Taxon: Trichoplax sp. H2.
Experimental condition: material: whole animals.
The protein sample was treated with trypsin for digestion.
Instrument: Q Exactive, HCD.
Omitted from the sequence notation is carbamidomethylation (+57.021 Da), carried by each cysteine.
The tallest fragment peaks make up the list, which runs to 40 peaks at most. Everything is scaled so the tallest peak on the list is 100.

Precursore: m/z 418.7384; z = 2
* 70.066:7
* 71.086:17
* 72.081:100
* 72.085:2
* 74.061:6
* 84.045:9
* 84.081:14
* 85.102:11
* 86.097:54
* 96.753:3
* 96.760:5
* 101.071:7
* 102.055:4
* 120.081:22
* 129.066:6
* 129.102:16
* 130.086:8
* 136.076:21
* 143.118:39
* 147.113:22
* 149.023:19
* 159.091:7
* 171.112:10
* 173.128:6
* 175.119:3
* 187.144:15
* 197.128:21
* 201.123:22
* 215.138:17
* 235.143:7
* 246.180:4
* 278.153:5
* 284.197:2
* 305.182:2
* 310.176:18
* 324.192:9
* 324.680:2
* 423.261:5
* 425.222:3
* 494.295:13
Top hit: AVQIFMK
Conf.: tentative, 45%
Not ruled out: AVQLFMK [tentative, 45%]
Mass alone cannot separate the I and L versions.
Neutral mass: 835.462 Da
Peak identities (top candidate): 72.081 [immonium V]; 84.045 [immonium Q-NH3]; 84.081 [immonium K-NH3]; 86.097 [immonium L/I]; 101.071 [immonium Q]; 120.081 [immonium F]; 129.102 [y1-H2O]; 130.086 [y1-NH3]; 143.118 [a2]; 147.113 [y1]; 171.112 [b2]; 278.153 [y2]; 425.222 [y3]